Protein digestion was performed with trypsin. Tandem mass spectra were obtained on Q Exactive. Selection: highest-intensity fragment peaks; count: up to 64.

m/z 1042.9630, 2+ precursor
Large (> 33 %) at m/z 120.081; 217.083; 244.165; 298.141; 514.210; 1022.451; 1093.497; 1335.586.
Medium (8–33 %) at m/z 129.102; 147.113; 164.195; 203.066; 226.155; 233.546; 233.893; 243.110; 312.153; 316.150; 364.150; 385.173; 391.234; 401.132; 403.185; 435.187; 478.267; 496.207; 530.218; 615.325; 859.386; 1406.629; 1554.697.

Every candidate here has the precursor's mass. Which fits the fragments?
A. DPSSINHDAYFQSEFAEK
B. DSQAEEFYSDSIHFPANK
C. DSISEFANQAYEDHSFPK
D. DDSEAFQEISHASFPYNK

C
Matched b and y fragment ions: 1 for A, 3 for B, 13 for C and 1 for D.

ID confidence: almost certain
Fragment annotation: {"120.081": "imm F", "129.102": "y1-H2O", "147.113": "y1", "203.066": "b2", "217.083": "internal-SE", "226.155": "y2-H2O", "243.110": "internal-NQ", "244.165": "y2", "298.141": "b3-H2O", "316.150": "b3", "364.150": "internal-SEF", "385.173": "b4-H2O", "391.234": "y3", "403.185": "b4", "435.187": "internal-SEFA", "478.267": "y4", "514.210": "b5-H2O", "615.325": "y5", "859.386": "y7", "1022.451": "y8", "1093.497": "y9", "1335.586": "y11", "1406.629": "y12"}